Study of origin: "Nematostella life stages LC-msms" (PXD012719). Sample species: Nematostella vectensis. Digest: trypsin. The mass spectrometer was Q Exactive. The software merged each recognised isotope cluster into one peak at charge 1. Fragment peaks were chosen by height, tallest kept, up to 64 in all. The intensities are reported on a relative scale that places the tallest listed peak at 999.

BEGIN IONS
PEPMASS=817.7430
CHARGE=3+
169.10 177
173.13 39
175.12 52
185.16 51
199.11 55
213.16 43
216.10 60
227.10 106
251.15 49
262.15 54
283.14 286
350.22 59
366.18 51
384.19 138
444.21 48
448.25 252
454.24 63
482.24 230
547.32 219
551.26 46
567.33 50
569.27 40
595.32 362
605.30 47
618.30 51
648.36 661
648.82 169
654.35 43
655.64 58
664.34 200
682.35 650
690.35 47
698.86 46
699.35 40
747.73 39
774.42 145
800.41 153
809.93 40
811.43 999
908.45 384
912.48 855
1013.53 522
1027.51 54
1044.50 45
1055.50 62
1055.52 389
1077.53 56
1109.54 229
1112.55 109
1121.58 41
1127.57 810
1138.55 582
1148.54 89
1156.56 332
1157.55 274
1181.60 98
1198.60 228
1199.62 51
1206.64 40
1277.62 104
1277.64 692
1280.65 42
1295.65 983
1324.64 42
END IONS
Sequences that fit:
  LSSGHLSPEFTPANTTYTVSVSR (99%)
Matched intensity: 84%
Bond coverage: 16 of 22
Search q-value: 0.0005
Source protein: Cadherin-like beta-sandwich-like domain-containing protein (NEMVEDRAFT_v1g226029, A8DWK7)
Location: 106-128
Species: Nematostella vectensis
Peak annotations: [(811.43, "y7+"), (1295.65, "y12+"), (912.48, "y8+"), (1127.57, "y10+"), (1277.64, "y12-H2O+"), (648.36, "y6+"), (682.35, "b7+"), (1138.55, "b11-H2O+"), (1013.53, "y9+"), (1055.52, "b10+"), (908.45, "b9+"), (595.32, "b6+"), (1156.56, "b11+"), (283.14, "int PAN"), (448.25, "y4+"), (482.24, "b5+"), (1109.54, "y10-H2O+"), (1198.60, "y11+"), (547.32, "y5+"), (664.34, "b7-H2O+"), (169.10, "int PA"), (384.19, "int TPAN"), (227.10, "int PE"), (1181.60, "y11-NH3+"), (454.24, "a5+"), (216.10, "int NT"), (199.11, "int TP"), (262.15, "y2+"), (175.12, "y1+"), (618.30, "b12-H2O++"), (567.33, "a6+"), (251.15, "int HL"), (690.35, "y13-NH3++"), (698.86, "y13++"), (1324.64, "b13+"), (173.13, "a2+")]